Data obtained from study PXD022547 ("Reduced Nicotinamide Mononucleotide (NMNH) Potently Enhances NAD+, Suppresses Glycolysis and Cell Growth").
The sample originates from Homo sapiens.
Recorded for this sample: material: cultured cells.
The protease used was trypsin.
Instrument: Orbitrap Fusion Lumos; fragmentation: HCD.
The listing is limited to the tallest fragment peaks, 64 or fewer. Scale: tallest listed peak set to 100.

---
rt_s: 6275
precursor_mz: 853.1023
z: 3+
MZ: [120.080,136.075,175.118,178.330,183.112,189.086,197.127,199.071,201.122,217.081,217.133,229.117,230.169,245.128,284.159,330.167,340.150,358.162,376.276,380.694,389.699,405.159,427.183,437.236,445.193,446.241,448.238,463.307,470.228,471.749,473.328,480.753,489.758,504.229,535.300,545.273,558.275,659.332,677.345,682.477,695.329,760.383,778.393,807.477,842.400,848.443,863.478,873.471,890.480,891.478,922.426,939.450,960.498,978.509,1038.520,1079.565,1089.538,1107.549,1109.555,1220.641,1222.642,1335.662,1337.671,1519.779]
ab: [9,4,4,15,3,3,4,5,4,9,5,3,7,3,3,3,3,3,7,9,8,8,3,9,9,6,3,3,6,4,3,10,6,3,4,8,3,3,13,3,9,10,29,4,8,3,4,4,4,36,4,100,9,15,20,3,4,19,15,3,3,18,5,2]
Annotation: 939.450 y7, 891.478 b5, 778.393 b4, 1038.520 y8, 1107.549 b7, 1335.662 b9, 1109.555 y9, 978.509 b6, 677.345 b3, 760.383 b4-H2O, 445.193 internal SELD, 695.329 y5, 120.080 imm. F, 217.081 internal SE, 960.498 b6-H2O, 405.159 internal PFC[Carbamidomethyl], 842.400 y6, 230.169 intact tag, 470.228 y7²⁺, 1337.671 y11, 217.133 internal PF-CO, 199.071 internal SE-H2O, 922.426 y7-NH3, 1089.538 b7-H2O, 175.118 y1, 873.471 b5-H2O, 863.478 a5, 535.300 y4, 197.127 internal VP, 201.122 internal LS, 229.117 internal LD, 330.167 internal LSE, 1222.642 y10, 189.086 internal SE-CO, 340.150 internal ELD-H2O, 245.128 internal PF, 358.162 internal ELD, 659.332 b3-H2O, 183.112 internal LS-H2O, 504.229 internal VPFC[Carbamidomethyl], 448.238 b1, 1220.641 b8, 1519.779 b11
Peptide: [TMT6plex]-W[Dioxidation]TQTLSELDLAVPFC[Carbamidomethyl]VNFR
ID confidence: 90%
Alternatives: none in contention
Modified residues: a TMT 6/10/11-plex tag on the N-terminus, dioxidation on W1 and carbamidomethylation on C15
Chemical formula: C113[13C]4H178N27[15N]O34S
Source protein: Nuclear migration protein nudC (NUDC, Q9Y266)
Protein positions: 174-192
Observed mass: 2556.285 Da